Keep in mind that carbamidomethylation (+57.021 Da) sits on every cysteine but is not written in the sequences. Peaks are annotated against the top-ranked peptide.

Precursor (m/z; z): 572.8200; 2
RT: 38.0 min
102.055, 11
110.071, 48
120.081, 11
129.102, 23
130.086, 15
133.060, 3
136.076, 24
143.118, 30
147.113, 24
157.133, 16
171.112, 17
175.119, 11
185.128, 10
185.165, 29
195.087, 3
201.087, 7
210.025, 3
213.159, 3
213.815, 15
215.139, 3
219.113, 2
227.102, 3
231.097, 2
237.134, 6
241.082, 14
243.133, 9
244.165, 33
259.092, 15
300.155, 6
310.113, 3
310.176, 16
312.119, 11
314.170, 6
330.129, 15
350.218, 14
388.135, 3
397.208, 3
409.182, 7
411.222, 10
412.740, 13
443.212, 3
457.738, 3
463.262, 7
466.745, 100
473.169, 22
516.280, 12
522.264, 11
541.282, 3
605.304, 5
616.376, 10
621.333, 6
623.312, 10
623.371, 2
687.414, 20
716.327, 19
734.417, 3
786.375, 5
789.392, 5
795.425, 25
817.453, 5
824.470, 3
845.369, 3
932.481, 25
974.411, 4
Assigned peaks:
  147.11 y1
  310.18 y2
  411.22 y3
  623.37 y5
  795.43 y7
  932.48 y8
  466.75 y8++
  516.28 y9++
  213.16 b2
  350.22 b3
  522.26 b5
  621.33 b6
  734.42 b7
  129.10 y1-H2O
  130.09 y1-NH3
  457.74 y8-H2O++
  817.45 b8-H2O
  185.17 a2
  195.09 int(HG)
  215.14 int(LT)
  237.13 int(VH)
  310.11 int(HGD)
  409.18 int(VHGD)
  110.07 immonium H
  136.08 immonium Y
Putative peptide: IVHGDVLTYK (confidence 99%)
Chemical formula: C53H85N13O15
Backbone bonds with an ion: 8 of 9
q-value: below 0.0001
From protein: Dimethyladenosine transferase 1, mitochondrial (Tfb1m, Q8JZM0)
Position in protein: 107-116
Observed mass: 1143.625 Da
Order taken from the database: G4-D5
Likely also present: GLEEPEMDPK (2+, m/z 572.76): b2 171.11, y2 244.17, b3 300.16, y6 716.33, y7 845.37, y8 974.41

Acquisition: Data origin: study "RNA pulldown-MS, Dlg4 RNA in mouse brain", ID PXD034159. Species sampled: Mus musculus. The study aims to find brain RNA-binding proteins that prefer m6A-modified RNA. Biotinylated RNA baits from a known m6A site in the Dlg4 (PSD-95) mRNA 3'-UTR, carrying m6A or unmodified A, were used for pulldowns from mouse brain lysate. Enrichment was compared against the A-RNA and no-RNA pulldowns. Sample conditions: material: brain lysate; extract: RNA pulldown eluate (biotin elution). Digestion of the proteins employed trypsin. For these measurements the instrument was Q Exactive HF.